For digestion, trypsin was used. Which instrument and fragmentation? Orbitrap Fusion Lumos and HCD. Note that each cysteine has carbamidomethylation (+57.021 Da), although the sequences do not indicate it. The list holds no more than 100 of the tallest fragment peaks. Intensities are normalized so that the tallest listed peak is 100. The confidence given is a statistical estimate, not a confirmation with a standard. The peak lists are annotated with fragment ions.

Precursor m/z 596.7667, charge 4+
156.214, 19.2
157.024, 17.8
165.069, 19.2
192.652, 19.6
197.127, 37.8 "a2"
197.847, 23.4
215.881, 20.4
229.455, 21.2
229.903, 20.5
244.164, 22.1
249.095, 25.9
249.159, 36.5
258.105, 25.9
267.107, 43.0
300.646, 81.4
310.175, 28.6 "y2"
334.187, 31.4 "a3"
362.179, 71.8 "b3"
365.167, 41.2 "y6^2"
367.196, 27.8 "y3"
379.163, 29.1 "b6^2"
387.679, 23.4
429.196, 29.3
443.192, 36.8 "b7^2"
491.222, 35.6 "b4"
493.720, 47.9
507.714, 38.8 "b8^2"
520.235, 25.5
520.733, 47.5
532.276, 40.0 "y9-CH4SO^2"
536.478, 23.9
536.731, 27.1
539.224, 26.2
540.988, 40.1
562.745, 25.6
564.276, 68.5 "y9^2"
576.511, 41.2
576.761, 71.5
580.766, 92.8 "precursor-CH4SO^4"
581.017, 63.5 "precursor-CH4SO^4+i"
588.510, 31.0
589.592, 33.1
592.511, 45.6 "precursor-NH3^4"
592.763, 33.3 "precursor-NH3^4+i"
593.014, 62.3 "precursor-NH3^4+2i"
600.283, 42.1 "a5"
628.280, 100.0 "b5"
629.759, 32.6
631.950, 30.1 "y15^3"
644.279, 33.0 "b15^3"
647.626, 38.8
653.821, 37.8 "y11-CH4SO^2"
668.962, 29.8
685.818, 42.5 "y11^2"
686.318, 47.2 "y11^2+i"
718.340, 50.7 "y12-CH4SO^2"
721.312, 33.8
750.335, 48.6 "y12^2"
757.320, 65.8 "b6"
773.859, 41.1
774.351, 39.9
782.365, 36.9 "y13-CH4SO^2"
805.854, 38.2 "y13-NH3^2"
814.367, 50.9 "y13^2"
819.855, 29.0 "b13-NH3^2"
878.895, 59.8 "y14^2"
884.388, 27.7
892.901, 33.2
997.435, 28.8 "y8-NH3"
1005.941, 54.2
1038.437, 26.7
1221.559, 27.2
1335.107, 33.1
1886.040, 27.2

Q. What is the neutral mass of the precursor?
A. Result 2383.038 Da; calc: (m/z − 1.00728) × 4.

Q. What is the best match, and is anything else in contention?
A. (-17.03)-QIHEHEQENELREQM(+15.99)SGYK
P(correct): 0.99
Other candidates: none in contention

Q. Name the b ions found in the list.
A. b3, b4, b5, b6, b7, b8 and b15.

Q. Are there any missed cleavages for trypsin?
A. 1 in total, after R12.

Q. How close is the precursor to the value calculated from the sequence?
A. Referenced to the computed m/z of 596.7697, the error is -5.1 ppm.

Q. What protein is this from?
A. Serine/threonine-protein kinase TAO3 (Taok3, Q8BYC6), residues 447 to 465.